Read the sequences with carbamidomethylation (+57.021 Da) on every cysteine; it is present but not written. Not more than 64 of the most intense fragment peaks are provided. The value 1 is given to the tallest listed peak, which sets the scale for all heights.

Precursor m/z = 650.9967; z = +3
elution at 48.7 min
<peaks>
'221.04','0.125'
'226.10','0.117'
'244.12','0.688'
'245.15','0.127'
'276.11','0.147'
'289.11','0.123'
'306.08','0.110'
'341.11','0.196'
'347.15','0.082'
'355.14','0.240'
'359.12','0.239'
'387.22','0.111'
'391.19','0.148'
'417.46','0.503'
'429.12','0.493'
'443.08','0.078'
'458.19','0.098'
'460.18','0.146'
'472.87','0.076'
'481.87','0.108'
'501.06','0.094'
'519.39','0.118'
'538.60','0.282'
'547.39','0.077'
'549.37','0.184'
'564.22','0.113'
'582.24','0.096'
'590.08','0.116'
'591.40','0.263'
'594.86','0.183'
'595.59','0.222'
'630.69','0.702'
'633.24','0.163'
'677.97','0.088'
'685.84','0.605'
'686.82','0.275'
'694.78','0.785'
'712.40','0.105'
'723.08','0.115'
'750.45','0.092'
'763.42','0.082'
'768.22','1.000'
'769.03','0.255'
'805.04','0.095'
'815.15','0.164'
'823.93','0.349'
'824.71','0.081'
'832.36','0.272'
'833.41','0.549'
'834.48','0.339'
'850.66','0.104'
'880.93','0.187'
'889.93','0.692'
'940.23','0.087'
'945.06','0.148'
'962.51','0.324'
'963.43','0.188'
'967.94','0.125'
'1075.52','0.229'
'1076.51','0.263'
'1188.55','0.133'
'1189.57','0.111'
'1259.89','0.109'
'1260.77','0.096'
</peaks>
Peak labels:
y7: 833.41
y7(2+): 417.46
y8 +E: 962.51
y8(2+): 481.87
y9 +I: 1075.52
y9(2+): 538.60
y10 +L: 1188.55
y10(2+): 594.86
y11(2+) +A: 630.69
y12(2+) +Q: 694.78
y13(2+) +F: 768.22
y14(2+) +Q: 832.36
y15(2+) +D: 889.93
b2 +(+42.01)-MD: 289.11
b4 +QF: 564.22
b6 +QA: 763.42
y8-H2O(2+): 472.87
b4-NH3: 547.39
y7 iso1: 834.48
y8 iso1: 963.43
y10 iso1: 1189.57
Peptide matches:
#1 (+42.01)-MDQFQALIEPARQFSK | confident, 99%
PTMs: acetylation on the N-terminus; Formula: C87H135N23O26S; Monoisotopic mass: 1949.9669 Da; Intensity explained: 47%; Bonds covered: 9 of 15; Protein's organism: Caenorhabditis elegans; Order not shown by the fragments: P10-K16

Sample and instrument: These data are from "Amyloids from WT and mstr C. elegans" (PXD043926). Sample from Caenorhabditis elegans. Recorded for this sample: strain: N2; genotype: wild type; material: whole worms; time: young adult; extract: amyloid enrichment (water-recovered, NaCl-precipitated insoluble fraction). The sample was digested using trypsin. Spectra from Orbitrap Fusion Lumos, fragmentation method HCD. Fragments were measured at unit resolution, so match them within 0.5 m/z.